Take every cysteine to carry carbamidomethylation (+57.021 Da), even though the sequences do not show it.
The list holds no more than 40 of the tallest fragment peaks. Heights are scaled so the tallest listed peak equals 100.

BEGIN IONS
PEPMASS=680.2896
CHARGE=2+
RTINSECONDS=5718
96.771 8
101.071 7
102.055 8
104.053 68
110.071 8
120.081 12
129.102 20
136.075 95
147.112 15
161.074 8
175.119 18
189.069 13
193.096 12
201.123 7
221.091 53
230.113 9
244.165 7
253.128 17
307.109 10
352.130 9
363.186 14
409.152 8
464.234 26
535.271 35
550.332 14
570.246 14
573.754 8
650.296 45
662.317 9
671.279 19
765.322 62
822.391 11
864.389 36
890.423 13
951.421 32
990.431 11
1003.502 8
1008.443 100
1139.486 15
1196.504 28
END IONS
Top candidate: YGMGSVDN(deam)ATSEK
Estimated probability: 0.99
Other possibilities: none
Formula: C55H86N14O24S; Explained intensity: 82%; Backbone bonds with an ion: 11 of 12; Order not fixed by the main ion series: S11-E12
Assignments:
1008.443: y10
136.075: immonium Y
104.053: immonium M
765.322: y7
221.091: b2
650.296: y6
864.389: y8
535.271: y5
951.421: y9
1196.504: y12
464.234: y4
129.102: y1-18
671.279: precursor-18^2+
1139.486: y11
147.112: y1
570.246: y11^2+
363.186: y3
189.069: GM internal
193.096: a2
990.431: y10-18
352.130: b3
409.152: b4
102.055: immonium E
161.074: GM-28 internal

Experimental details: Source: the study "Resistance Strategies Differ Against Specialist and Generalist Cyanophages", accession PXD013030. Recorded for this sample: organism: Synechococcus; treatment: cyanophage infection. Protease: trypsin. Acquisition details: instrument Q Exactive, fragmentation HCD.